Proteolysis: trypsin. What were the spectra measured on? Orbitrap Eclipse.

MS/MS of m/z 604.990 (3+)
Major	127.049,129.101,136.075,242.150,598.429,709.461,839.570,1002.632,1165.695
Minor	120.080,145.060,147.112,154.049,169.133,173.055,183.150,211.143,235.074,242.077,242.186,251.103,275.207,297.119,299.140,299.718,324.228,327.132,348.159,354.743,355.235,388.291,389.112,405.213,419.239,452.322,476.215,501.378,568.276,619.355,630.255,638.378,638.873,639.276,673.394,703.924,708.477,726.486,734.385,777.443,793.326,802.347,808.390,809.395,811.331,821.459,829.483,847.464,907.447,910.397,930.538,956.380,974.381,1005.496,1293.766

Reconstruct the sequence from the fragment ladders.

The uncharged mass of the precursor at m/z 604.990 (3+) is 1811.948 Da.

y series, read from the C-terminus, beginning at water plus a proton (19.018):
y1 147.112: +128.094 = K
y2 275.207: +128.095 = K
y3 388.291: +113.084 = L/I
y4 501.378: +113.087 = L/I
y5 598.429: +97.051 = P
y6 726.486: +128.057 = Q
y7 839.570: +113.084 = L/I
y8 1002.632: +163.062 = Y
y9 1165.695: +163.063 = Y
y10 1293.766: +128.071 = Q
From the final y ion to the full peptide (MH+): 519.19 = an unread stretch

b series, read from the N-terminus, starting from a proton (1.007):
b2 173.055: +172.048 = a gap that could be D + G
b? 811.331: +638.276 = an unread stretch
b? 974.381: +163.050 = Y

Across the two ladders, b 173.055 to the complement of y 1293.766: 347.14 = an unread stretch

These steps get as far as (172.048 Da)(347.14 Da)QYYLQPLLKK, leaving the gaps open. Mass does not tell L from I, so L stands for either.

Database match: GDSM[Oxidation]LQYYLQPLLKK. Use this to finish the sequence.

172.048 = GD (calculated 172.048)
347.14 = SM[Oxidation]L (calculated 347.151)
Whole peptide: calculated 1811.949 Da, measured 1811.948.

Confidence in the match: 0.99
Assigned peaks:
- y1-H2O, 129.101
- immonium Y, 136.075
- a2, 145.060
- y1, 147.112
- b2, 173.055
- internal-PL-CO, 183.150
- internal-PL, 211.143
- internal-SM[Oxidation], 235.074
- b3-H2O, 242.077
- internal-LQ, 242.150
- internal-LK, 242.186
- y2, 275.207
- internal-YY-CO, 299.140
- y5++, 299.718
- internal-PLL, 324.228
- internal-YY, 327.132
- internal-SM[Oxidation]L, 348.159
- y6-NH3++, 355.235
- y3, 388.291
- b4-H2O, 389.112
- internal-LQY, 405.213
- internal-PLLK, 452.322
- internal-SM[Oxidation]LQ, 476.215
- y4, 501.378
- internal-LQYY, 568.276
- y5, 598.429
- b6-H2O, 630.255
- y10-NH3++, 638.873
- y11++, 703.924
- y6-NH3, 709.461
- y6, 726.486
- y12++, 777.443
- b7-H2O, 793.326
- b7, 811.331
- y7, 839.570
- b8-CH4SO, 910.397
- b8-H2O, 956.380
- b8, 974.381
- y8, 1002.632
- y9, 1165.695
- y10, 1293.766